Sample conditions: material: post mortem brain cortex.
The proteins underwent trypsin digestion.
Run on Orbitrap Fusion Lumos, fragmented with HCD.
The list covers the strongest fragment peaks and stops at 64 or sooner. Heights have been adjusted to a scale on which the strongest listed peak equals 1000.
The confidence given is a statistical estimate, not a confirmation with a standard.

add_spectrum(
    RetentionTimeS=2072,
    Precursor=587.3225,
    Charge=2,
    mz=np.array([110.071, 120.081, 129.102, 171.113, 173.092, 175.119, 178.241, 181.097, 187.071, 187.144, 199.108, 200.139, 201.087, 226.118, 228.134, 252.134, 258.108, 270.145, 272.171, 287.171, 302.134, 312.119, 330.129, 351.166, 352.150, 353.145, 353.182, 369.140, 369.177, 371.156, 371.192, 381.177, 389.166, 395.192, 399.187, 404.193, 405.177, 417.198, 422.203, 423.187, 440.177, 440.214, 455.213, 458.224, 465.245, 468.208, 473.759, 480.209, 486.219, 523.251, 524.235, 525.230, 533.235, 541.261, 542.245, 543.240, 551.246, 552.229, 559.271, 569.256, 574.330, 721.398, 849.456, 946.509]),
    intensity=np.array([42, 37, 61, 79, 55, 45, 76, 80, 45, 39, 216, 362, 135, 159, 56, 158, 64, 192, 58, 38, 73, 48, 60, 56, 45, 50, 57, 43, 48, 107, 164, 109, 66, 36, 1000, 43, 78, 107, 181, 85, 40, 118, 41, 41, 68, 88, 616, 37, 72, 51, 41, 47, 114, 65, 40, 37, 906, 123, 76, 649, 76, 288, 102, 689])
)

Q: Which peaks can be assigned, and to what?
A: 175.119 y1+ +R, 574.330 y5+, 721.398 y6+ +F, 849.456 y7+ +Q, 946.509 y8+ +P, 473.759 y8++, 228.134 b2+ +NI, 465.245 y8-NH3++, 200.139 a2+, 120.081 immonium F

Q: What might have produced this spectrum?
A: NIPQFTLANR
Estimated confidence: confident, 99%

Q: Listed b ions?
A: b2.

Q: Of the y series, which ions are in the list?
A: y1, y5, y6, y7 and y8.